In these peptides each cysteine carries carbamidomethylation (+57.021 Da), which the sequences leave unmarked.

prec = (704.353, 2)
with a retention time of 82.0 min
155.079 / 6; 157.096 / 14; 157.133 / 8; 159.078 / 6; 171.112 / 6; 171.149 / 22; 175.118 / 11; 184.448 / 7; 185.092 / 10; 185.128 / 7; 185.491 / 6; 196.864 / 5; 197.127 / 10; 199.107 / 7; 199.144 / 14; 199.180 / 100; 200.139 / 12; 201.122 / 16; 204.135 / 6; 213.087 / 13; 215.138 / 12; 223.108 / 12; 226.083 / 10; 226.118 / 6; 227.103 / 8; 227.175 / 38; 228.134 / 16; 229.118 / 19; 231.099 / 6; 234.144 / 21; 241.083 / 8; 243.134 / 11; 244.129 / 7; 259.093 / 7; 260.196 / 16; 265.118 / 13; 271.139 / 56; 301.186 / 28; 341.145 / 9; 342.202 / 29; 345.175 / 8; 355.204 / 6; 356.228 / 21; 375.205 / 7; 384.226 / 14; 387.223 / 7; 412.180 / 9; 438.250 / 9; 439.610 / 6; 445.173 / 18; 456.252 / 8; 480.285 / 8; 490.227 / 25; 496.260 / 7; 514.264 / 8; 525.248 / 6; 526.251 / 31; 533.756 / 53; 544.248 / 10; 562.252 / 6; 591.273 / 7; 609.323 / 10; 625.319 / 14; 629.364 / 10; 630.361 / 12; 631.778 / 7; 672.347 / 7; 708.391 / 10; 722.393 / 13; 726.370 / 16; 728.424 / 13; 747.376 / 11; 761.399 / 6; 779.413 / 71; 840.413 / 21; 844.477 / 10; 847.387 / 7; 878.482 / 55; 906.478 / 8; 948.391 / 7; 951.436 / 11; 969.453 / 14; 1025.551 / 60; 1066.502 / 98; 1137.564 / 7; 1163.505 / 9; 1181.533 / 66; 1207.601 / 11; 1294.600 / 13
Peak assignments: {"y2 +SK": 234.14, "y4 +YE": 526.25, "y5 +V": 625.32, "y6 +T": 726.37, "y7 +N": 840.41, "y8 +E": 969.45, "y9 +P": 1066.50, "y9^2": 533.76, "y10 +D": 1181.53, "y10^2": 591.27, "b2 +IL": 227.18, "b3 +D": 342.20, "y3-18": 345.18, "y8-18": 951.44, "y9-17^2": 525.25, "a2": 199.18, "internal PEN": 341.15}
Candidate peptides:
- ILDPENTVYESK (prob. 99%)
Theoretical neutral mass: 1406.6929 Da
Intensity explained: 36%
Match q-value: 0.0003
Source protein: Chaperone protein DnaK (dnaK, O67118)
Position in protein: 63-74
Peptide ends: one end was not made by the enzyme
Stretches of unproven order: Y9-E10, S11-K12

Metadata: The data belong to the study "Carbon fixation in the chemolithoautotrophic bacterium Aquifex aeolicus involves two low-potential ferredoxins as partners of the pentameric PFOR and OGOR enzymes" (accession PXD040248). The sample is from Aquifex aeolicus. The sample: strain: VF5; material: cells; medium: SME mineral medium with thiosulfate under H2/CO2; time: late exponential phase; extract: total protein extract (5% SDS), S-Trap digestion. The digestion used trypsin. Instrument = Q Exactive; fragmentation = HCD.